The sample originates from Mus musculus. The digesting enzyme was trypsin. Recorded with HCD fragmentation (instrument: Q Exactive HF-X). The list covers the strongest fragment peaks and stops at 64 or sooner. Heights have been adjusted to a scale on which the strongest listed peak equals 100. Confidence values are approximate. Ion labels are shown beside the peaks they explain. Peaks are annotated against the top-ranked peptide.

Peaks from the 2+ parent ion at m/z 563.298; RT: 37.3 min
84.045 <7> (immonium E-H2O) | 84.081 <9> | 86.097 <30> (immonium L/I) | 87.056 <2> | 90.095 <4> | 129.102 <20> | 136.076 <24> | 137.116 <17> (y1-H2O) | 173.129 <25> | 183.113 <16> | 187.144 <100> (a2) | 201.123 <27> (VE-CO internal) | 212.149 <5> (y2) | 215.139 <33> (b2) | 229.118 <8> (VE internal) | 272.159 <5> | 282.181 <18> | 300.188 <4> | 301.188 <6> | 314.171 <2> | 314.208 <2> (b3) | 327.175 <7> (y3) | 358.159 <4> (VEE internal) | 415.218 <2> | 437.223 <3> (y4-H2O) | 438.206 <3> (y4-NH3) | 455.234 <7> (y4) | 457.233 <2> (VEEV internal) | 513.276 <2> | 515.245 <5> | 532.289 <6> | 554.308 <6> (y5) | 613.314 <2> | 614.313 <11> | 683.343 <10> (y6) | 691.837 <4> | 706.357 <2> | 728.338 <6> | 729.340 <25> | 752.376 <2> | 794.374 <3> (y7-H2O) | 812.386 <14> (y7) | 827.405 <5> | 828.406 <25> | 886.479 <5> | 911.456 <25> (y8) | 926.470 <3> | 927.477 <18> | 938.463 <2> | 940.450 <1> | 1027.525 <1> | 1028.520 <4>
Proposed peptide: TIVEEVQDGK(+8)
ID confidence: high, 99%
Molecular formula: C41[13C]6H80N10[15N]2O19
Share of listed intensity explained: 54%
Bonds covered: 7 of 9
Precursor neutral mass: 1124.581 Da
Order taken from the database: T1-I2, G9-K10